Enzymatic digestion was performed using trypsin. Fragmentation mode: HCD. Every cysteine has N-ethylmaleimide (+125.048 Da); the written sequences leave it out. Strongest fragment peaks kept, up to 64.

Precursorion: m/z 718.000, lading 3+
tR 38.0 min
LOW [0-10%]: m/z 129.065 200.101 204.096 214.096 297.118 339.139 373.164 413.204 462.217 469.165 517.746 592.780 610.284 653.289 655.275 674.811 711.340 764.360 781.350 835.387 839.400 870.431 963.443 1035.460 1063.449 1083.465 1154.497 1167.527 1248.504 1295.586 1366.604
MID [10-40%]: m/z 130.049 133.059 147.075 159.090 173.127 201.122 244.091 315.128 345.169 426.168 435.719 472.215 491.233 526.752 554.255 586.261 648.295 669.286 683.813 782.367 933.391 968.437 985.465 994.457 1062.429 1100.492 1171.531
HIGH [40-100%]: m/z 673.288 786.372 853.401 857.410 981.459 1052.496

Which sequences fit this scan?
SLSEHDLAQADQALSNHSTQ
Certainty: confident

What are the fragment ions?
{"y1": 147.075, "y4": 472.215, "y5": 586.261, "y6": 673.288, "y7": 786.372, "y8": 857.410, "y9": 985.465, "y10": 1100.492, "y11": 1171.531, "b2": 201.122, "b5": 554.255, "b6": 669.286, "b7": 782.367, "b8": 853.401, "b9": 981.459, "b9^2": 491.233, "b10": 1052.496, "b10^2": 526.752, "b11": 1167.527, "b12": 1295.586, "b12^2": 648.295, "b13^2": 683.813, "y1-H2O": 129.065, "y1-NH3": 130.049, "y6-H2O": 655.275, "y8-H2O": 839.400, "y9-NH3": 968.437, "y10-NH3": 1083.465, "y11-NH3": 1154.497, "b7-H2O": 764.360, "b8-H2O": 835.387, "b9-H2O": 963.443, "b10-H2O^2": 517.746, "b13-H2O^2": 674.811, "b19-H2O^2": 994.457, "a2": 173.127, "int(AQ)": 200.101, "int(DQ)": 244.091, "int(QAD)": 315.128, "int(SNH)": 339.139, "int(SEHD)": 469.165}

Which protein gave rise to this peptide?
Glycogen [starch] synthase (AAT19DRAFT_9596, A0A2T0A2L6, Rhodotorula toruloides), residues 736 to 755 (shared; other genes: 1).